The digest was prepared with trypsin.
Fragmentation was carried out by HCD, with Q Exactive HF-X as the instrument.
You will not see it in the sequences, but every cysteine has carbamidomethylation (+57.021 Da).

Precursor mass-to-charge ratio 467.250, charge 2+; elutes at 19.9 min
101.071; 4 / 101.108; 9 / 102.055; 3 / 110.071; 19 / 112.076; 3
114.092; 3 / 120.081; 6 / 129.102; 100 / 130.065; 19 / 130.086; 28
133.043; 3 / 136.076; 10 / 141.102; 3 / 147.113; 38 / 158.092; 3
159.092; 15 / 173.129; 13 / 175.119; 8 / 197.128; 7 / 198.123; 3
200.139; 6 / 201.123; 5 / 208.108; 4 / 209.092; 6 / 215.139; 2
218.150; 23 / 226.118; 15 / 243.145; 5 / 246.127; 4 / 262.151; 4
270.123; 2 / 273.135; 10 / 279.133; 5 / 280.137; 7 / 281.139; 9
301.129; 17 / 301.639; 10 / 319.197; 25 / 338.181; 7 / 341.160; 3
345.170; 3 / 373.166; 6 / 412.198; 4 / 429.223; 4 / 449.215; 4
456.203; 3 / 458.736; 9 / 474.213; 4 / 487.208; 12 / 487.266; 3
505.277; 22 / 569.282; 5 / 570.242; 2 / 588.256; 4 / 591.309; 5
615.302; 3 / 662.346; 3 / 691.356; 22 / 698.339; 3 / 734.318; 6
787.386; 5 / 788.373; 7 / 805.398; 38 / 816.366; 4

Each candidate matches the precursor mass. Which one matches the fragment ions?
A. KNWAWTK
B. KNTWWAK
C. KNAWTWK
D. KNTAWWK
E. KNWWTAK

E fits best.

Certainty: 99%
Interpreted peaks:
a1	101.108
y1-H2O	129.102
y1-NH3	130.086
y1	147.113
W immonium	159.092
y2-H2O	200.139
y2-NH3	201.123
y2	218.150
b2-NH3	226.118
b2	243.145
NW-CO internal	273.135
NW internal	301.129
y3	319.197
WW-CO internal	345.170
WW internal	373.166
b3-NH3	412.198
b3	429.223
WWT-H2O internal	456.203
precursor-NH3(2+)	458.736
WWT internal	474.213
NWW internal	487.208
y4-H2O	487.266
y4	505.277
NWWT internal	588.256
b4	615.302
y5	691.356
b5-H2O	698.339
b6	787.386
y6-NH3	788.373
y6	805.398